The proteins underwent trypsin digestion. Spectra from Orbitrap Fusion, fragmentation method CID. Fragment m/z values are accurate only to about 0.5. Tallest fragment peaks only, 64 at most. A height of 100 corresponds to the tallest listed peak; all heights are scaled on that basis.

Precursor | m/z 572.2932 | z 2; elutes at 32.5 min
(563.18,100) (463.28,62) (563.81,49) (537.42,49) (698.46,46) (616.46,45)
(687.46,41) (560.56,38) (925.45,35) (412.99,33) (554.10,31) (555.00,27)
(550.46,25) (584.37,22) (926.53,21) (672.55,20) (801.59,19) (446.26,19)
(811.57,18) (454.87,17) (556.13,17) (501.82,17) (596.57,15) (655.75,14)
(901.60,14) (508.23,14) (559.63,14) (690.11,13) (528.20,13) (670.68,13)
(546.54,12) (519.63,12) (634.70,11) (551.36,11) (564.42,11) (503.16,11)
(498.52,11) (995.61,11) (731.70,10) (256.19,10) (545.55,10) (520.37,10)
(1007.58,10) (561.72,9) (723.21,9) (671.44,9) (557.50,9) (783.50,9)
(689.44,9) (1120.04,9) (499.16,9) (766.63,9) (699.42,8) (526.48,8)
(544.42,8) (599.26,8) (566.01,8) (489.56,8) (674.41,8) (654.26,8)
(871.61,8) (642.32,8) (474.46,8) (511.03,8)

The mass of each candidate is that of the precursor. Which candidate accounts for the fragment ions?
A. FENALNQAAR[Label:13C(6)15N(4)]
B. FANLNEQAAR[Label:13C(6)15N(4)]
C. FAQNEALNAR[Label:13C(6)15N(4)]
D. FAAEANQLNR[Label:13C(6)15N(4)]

B, peptide FANLNEQAAR[Label:13C(6)15N(4)]. Matched b and y ions per candidate: 4 for A, 11 for B, 5 for C and 4 for D.

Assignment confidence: almost certain, 99%
Annotation:
| m/z | ion |
|---|---|
| 256.19 | y2 |
| 584.37 | y5 |
| 698.46 | y6 |
| 811.57 | y7 |
| 925.45 | y8 |
| 463.28 | y8^2 |
| 446.26 | b4 |
| 560.56 | b5 |
| 689.44 | b6 |
| 871.61 | b8-NH3 |
| 563.18 | precursor-H2O^2 |
| 561.72 | b5 iso1 |
| 699.42 | y6 iso1 |
| 926.53 | y8 iso1 |